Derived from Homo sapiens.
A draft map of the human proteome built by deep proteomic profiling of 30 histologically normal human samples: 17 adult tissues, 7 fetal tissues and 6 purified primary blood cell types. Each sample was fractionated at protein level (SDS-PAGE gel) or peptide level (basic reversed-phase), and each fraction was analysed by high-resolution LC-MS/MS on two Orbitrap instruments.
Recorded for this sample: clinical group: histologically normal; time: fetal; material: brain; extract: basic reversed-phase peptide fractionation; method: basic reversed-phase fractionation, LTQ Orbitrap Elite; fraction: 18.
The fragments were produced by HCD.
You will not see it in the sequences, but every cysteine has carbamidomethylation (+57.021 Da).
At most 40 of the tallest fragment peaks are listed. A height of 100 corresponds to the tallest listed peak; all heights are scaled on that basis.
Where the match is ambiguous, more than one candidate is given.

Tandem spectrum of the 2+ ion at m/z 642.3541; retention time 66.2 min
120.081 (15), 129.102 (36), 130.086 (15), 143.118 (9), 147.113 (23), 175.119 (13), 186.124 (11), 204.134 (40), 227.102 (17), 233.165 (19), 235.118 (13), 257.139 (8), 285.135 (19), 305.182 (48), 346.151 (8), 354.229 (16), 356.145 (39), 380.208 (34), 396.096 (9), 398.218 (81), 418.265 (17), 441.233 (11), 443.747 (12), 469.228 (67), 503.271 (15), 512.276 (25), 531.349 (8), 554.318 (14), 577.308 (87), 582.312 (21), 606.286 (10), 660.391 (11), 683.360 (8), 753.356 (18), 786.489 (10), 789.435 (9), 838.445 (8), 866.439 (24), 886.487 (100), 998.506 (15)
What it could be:
- IFHPEQ(deam)LITGK 50%
- LFHPEQ(deam)LITGK 50%
Leucine and isoleucine cannot be told apart here.
Neutral mass: 1282.694 Da
Labelled peaks (best match):
120.081 15 immonium F
129.102 36 y1-H2O
130.086 15 y1-NH3
143.118 9 ?
147.113 23 y1
175.119 13 ?
186.124 11 y2-H2O
204.134 40 y2
227.102 17 PE internal
233.165 19 a2
235.118 13 HP internal
257.139 8 FH-CO internal
285.135 19 FH internal
305.182 48 y3
346.151 8 ?
354.229 16 ?
356.145 39 PEQ(deam) internal
380.208 34 b3-H2O
396.096 9 ?
398.218 81 b3
418.265 17 y4
441.233 11 ?
443.747 12 y8²⁺
469.228 67 PEQ(deam)L internal
503.271 15 y9-H2O²⁺
512.276 25 y9²⁺
531.349 8 y5
554.318 14 ?
577.308 87 ?
582.312 21 PEQ(deam)LI internal
606.286 10 ?
660.391 11 y6
683.360 8 PEQ(deam)LIT internal
753.356 18 b6
786.489 10 ?
789.435 9 y7
838.445 8 a7
866.439 24 b7
886.487 100 y8
998.506 15 ?